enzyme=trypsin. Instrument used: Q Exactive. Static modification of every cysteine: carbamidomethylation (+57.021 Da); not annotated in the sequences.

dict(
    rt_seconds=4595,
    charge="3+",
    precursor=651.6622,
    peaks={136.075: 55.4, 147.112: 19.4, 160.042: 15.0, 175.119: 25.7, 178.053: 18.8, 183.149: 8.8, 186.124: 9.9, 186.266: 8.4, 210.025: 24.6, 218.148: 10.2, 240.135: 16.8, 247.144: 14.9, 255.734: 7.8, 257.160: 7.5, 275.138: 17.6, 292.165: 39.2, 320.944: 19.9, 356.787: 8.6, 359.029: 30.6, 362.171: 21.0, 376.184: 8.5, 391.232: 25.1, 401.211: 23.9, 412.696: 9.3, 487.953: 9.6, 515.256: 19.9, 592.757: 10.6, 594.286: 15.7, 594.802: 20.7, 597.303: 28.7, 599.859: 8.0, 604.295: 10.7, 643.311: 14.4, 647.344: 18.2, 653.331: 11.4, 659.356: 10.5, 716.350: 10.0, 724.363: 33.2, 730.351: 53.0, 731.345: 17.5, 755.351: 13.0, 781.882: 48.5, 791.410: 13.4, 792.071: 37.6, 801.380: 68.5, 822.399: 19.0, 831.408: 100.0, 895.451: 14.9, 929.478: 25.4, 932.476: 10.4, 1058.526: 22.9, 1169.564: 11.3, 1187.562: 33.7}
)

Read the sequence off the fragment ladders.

Neutral mass 1951.965 Da (precursor m/z 651.6622, 3+).

Take water plus a proton (19.018) as the start and read the y series from the C-terminus:
y1 175.119: +156.101 = R
y3 401.211: +226.092 = a gap, perhaps E + P
y4 515.256: +114.045 = N
y5 643.311: +128.055 = Q
y6 730.351: +87.040 = S
y7 801.380: +71.029 = A
y8 929.478: +128.098 = K
y9 1058.526: +129.048 = E
y10 1187.562: +129.036 = E
MH+ - last y ion: 765.41 = a gap of unknown composition

b series, reading in from the N-terminus, initial value a proton (1.007):
b2 292.165: +291.158 = a gap, perhaps K + Y
b3 391.232: +99.067 = V
b5 653.331: +262.099 = a gap, perhaps D + F, or M + M
b7 895.451: +242.120 = a gap, perhaps E + L/I, or K + N, or N + Q

From b 653.331, y 1187.562 and the neutral mass: 113.09 = L/I

Partial sequence: <gap 291.158>V<gap 262.099>LEEKASQN<gap 226.092>R. Mass does not tell L from I, so L stands for either.

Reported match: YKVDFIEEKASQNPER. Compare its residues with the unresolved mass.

YK accounts for the 291.158 gap (calc. 291.158).
DF accounts for the 262.099 gap (calc. 262.095).
PE accounts for the 226.092 gap (calc. 226.095).
Peptide mass: 1951.964 Da (calculated).

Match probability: 99%
Annotated peaks: immonium Y at 136.075 | y1 at 175.119 | b2-NH3 at 275.138 | b2 at 292.165 | int VDF at 362.171 | int DFI at 376.184 | b3 at 391.232 | y3 at 401.211 | y4 at 515.256 | y10 2+ at 594.286 | y15 3+ at 597.303 | y5 at 643.311 | b5 at 653.331 | y12 2+ at 724.363 | y6 at 730.351 | y13 2+ at 781.882 | y7 at 801.380 | y14-H2O 2+ at 822.399 | y14 2+ at 831.408 | b7 at 895.451 | y8 at 929.478 | y9 at 1058.526 | y10-H2O at 1169.564 | y10 at 1187.562